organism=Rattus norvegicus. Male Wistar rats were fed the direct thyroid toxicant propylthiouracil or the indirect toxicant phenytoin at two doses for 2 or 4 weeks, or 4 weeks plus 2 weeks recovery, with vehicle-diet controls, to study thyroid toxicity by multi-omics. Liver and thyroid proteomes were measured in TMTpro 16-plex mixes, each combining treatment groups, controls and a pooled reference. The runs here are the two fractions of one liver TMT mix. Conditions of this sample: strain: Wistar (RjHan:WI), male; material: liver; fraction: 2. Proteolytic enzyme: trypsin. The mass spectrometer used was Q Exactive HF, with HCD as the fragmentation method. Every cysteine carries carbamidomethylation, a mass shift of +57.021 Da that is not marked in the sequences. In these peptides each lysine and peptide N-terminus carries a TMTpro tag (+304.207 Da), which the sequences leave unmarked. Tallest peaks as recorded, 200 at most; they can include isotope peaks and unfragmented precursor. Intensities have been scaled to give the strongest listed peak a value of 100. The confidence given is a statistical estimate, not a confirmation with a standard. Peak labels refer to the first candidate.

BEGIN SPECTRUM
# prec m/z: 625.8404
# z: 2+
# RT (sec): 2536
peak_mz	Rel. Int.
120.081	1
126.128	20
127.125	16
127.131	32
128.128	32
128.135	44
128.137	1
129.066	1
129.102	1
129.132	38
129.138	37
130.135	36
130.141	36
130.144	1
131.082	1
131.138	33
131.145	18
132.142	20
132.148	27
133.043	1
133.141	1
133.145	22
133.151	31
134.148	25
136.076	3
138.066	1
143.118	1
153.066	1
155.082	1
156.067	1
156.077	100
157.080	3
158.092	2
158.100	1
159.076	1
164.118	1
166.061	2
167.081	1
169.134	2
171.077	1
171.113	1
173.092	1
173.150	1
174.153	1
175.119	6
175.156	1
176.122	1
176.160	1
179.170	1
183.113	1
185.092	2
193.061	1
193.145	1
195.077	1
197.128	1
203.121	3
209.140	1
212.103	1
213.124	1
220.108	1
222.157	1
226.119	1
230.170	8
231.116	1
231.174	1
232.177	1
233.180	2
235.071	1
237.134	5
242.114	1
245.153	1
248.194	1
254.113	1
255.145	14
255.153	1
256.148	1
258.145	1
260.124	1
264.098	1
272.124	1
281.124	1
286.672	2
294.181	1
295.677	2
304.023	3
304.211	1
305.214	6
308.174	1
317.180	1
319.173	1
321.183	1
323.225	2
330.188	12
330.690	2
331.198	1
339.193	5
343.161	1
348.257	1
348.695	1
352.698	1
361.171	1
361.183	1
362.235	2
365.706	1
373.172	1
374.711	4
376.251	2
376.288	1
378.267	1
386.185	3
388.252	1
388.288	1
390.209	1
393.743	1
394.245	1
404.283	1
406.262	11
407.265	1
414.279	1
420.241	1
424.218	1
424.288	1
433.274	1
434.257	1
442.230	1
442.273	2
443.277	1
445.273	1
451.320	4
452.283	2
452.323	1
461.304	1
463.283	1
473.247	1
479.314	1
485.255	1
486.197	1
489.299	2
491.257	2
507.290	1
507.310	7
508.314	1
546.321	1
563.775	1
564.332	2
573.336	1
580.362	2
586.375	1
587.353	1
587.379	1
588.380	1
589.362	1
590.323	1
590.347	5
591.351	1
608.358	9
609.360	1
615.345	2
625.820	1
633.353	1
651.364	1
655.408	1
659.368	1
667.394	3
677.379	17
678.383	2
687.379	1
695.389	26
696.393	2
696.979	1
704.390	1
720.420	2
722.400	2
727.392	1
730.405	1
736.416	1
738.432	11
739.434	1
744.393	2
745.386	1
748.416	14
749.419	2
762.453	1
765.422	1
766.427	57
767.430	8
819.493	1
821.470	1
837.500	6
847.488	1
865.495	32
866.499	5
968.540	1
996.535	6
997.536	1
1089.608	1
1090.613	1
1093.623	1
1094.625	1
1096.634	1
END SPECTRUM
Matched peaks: reporter (126.13), reporter (127.13), reporter (127.13), reporter (128.13), reporter (128.14), reporter (128.14), reporter (129.13), reporter (129.14), reporter (130.14), reporter (130.14), reporter (130.14), internal SA-CO (131.08), reporter (131.14), reporter (131.15), reporter (132.14), reporter (132.15), reporter (133.14), reporter (133.15), reporter (133.15), reporter (134.15), y1-H2O (138.07), internal AV-CO (143.12), y1 (156.08), y1 iso1 (157.08), internal SA (159.08), internal AV (171.11), internal VM-CO (203.12), internal VM (231.12), y2-H2O (237.13), internal TSA-H2O (242.11), y2 (255.15), y2 iso1 (256.15), internal SAV (258.15), internal TSA (260.12), tag ion (305.21), internal VMV (330.19), internal TTSA (361.17), a1 (378.27), y3 (386.19), b1 (406.26), b1 iso1 (407.27), a2 (479.31), y4 (485.26), b2-H2O (489.30), b2 (507.31), b2 iso1 (508.31), a3 (580.36), b3-H2O (590.35), b3-H2O iso1 (591.35), b3 (608.36), b3 iso1 (609.36), a4 (667.39), b4-H2O (677.38), b4-H2O iso1 (678.38), b4 (695.39), b4 iso1 (696.39), a5 (738.43), a5 iso1 (739.43), b5-H2O (748.42), b5-H2O iso1 (749.42), b5 (766.43), b5 iso1 (767.43), a6 (837.50), b6-H2O (847.49), b6 (865.50), b6 iso1 (866.50), a7 (968.54), b7 (996.54), b7 iso1 (997.54)
Assignment: TTTSAVMVH
Match confidence: near certain
PTMs: only the fixed ones
Chemical formula: C47[13C]7H92N12[15N]2O17S
Mass error: +0.1 ppm
Explained intensity: 86%
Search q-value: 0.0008
Precursor neutral mass: 1249.666 Da
Specificity: one end was not made by the enzyme